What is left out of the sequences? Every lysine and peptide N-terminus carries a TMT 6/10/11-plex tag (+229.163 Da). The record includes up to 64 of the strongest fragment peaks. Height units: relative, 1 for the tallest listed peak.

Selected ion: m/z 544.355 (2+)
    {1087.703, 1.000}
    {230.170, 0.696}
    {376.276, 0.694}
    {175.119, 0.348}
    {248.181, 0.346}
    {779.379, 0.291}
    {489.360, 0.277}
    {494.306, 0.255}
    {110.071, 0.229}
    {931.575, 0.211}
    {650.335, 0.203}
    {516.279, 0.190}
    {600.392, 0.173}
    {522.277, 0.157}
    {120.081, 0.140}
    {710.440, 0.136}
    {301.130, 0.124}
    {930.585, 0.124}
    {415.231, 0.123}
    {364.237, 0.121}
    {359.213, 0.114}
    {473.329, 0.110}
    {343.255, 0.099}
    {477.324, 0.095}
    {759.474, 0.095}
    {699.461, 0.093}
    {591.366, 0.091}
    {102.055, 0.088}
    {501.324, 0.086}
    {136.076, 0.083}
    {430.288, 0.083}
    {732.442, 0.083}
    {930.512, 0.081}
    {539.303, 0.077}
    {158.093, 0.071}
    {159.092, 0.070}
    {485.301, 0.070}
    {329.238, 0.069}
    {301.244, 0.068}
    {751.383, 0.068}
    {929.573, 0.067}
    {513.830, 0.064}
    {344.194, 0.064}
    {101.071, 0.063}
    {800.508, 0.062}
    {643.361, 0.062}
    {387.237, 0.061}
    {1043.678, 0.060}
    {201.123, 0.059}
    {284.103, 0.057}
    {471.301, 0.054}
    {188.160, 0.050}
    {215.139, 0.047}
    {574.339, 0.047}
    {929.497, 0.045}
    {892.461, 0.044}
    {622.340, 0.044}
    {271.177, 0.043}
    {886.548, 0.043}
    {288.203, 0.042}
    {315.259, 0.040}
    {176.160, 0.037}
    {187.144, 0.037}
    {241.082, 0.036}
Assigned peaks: 175.119 -> y1 +R, 288.203 -> y2 +L, 759.474 -> y7, 329.238 -> b1 +V, 430.288 -> b2 +T, 501.324 -> b3 +A, 600.392 -> b4 +V, 699.461 -> b5 +V, 800.508 -> b6 +T, 158.093 -> y1-NH3, 271.177 -> y2-NH3, 301.244 -> a1, 473.329 -> a3, 1087.703 -> parent, 230.170 -> whole tag
Likeliest peptide: VTAVVTLR
Chance of being right: 0.99
Also possible: n/a
Molecular formula: C46[13C]4H91N12[15N]O13 | Calculated mass: 1086.6964 Da | Matched intensity: 35% | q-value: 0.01 | From protein: Malonate--CoA ligase ACSF3, mitochondrial (ACSF3, Q4G176) | Species: Homo sapiens

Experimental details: Sample origin: Homo sapiens. Sample conditions: material: esophageal biopsy; multiplexed: Barrett's esophagus, paired adjacent normal and non-Barrett's control biopsies. The digest was prepared with trypsin. Run on Q Exactive HF-X. Peaks come from MaxQuant's processed lists, in which most multiply charged fragments are given as 1+.